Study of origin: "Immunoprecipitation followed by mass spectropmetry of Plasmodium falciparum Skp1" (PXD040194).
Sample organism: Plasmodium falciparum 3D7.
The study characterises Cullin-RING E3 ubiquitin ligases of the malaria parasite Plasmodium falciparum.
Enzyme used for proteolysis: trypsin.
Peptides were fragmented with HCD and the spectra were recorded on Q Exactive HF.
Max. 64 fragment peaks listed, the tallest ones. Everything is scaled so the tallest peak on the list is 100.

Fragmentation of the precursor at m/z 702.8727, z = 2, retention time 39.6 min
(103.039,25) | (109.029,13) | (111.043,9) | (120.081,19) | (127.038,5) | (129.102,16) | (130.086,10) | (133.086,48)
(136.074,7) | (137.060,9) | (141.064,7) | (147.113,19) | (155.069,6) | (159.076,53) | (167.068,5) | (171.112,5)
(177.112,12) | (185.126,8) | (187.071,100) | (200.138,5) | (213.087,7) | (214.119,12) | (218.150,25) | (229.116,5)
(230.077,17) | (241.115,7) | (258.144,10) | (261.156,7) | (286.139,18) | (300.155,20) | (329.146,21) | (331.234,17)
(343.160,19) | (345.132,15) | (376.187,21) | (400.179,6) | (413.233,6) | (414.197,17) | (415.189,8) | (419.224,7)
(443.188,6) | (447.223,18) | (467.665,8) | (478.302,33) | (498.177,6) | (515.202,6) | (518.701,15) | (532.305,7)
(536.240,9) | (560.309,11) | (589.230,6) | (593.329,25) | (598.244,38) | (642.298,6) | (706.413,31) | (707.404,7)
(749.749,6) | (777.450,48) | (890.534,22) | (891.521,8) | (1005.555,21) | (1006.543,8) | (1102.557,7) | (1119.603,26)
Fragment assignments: 120.08 immonium F, 129.10 y1-H2O, 130.09 y1-NH3, 147.11 y1, 159.08 a2, 171.11 int(AV), 185.13 int(LA), 187.07 b2, 200.14 y2-H2O, 214.12 int(VN), 218.15 y2, 229.12 int(DL), 230.08 int(ND), 258.14 a3, 286.14 b3, 300.16 int(DLA), 329.15 int(VND), 331.23 y3, 343.16 int(NDL), 376.19 int(LDF), 400.18 b4, 414.20 int(NDLA), 447.22 int(ALDF), 478.30 y4, 498.18 b5-NH3, 560.31 y10^2, 593.33 y5, 706.41 y6, 777.45 y7, 890.53 y8, 1005.56 y9, 1119.60 y10
Assignment: DAVNDLALDFLAK, firm
Elemental formula: C63H101N15O21
Mass error: +0.9 ppm
Bond coverage: 11 of 12
Protein match: T-complex protein 1 subunit delta (PF3D7_1357800, C0H5I7)
Location: 299-311